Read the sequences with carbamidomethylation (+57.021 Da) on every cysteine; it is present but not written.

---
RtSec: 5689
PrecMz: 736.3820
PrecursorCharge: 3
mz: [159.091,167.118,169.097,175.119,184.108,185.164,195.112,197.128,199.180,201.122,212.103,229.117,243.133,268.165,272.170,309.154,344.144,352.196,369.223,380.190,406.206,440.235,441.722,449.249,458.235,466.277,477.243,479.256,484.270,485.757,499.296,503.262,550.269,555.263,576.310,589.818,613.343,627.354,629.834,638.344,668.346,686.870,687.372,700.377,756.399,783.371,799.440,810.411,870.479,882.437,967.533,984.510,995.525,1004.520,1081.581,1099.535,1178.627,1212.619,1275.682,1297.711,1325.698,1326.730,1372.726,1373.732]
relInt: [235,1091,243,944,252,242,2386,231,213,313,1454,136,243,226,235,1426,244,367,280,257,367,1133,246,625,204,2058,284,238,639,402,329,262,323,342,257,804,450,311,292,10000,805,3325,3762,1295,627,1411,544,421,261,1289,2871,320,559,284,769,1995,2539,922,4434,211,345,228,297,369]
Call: TRLQQELDDLLVDLDHQR
Match confidence: very strong, 99%
Lower-ranked matches: none found
PTMs: none
Error: -4.5 ppm
Backbone bonds with an ion: 12 of 17
From protein: Myosin-9 (MYH9, P35579)
Location: 1416-1433
Species: Homo sapiens
Neutral mass: 2206.124 Da
Residues the ladder does not order: T1-Q4, L7-D8, H16-Q17
Annotated peaks:
175.119,y1
440.235,y3
555.263,y4
668.346,y5
783.371,y6
882.437,y7
441.722,y7++
995.525,y8
499.296,b4
627.354,b5
756.399,b6
984.510,b8
1099.535,b9
550.269,b9++
1212.619,b10
1325.698,b11
1297.711,a11

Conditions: The sample under study is from Homo sapiens. Sample details: strain: RT-112; material: cultured cells; genotype: HDAC5 overexpression (lentiviral); health: urothelial carcinoma; medium: DMEM GlutaMAX with 10% fetal calf serum. The sample was digested using trypsin. Acquisition: HCD on Q Exactive.